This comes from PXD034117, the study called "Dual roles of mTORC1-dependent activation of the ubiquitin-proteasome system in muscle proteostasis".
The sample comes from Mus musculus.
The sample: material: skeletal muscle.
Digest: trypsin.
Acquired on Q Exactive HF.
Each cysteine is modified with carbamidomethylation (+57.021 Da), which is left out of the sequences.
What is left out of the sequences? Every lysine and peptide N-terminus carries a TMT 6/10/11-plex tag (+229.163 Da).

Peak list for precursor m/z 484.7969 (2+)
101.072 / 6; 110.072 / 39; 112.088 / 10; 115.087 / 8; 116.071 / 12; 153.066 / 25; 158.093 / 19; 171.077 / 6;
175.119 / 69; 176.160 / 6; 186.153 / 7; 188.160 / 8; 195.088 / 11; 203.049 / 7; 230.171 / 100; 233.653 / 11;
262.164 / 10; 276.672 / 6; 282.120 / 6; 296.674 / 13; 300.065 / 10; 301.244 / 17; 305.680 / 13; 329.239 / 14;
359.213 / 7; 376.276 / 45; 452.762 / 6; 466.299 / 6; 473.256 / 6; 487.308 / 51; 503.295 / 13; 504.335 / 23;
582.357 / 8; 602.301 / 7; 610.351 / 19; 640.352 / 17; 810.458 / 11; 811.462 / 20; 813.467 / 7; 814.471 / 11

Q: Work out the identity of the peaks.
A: 110.072 [imm H] | 112.088 [imm R-NH3] | 158.093 [y1-NH3] | 175.119 [y1] | 230.171 [intact tag] | 282.120 [HGS internal] | 296.674 [b4-H2O²⁺] | 301.244 [a1] | 305.680 [b4²⁺] | 329.239 [b1] | 466.299 [b2] | 503.295 [y5] | 582.357 [a4] | 610.351 [b4] | 640.352 [y6]

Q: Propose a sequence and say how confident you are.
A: VHGSLAR (prob. 0.98)

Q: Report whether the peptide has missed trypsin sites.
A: None were missed.

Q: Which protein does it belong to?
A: Ubiquitin-like FUBI-ribosomal protein eS30 fusion protein (Fau, P62862), residues 76 to 82.